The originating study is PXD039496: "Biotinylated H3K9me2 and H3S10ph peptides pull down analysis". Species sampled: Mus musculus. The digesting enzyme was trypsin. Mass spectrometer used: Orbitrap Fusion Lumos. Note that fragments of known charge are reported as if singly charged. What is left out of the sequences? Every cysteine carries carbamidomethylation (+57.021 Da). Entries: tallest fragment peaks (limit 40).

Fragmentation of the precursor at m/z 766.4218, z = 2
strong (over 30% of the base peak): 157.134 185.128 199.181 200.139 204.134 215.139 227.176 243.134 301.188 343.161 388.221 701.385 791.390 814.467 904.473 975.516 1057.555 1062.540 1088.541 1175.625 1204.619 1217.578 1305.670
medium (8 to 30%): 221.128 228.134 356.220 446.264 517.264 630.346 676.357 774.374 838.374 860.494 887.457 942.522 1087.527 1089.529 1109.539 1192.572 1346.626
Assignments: -
Peptide candidates: none found
Neutral mass: 1530.829 Da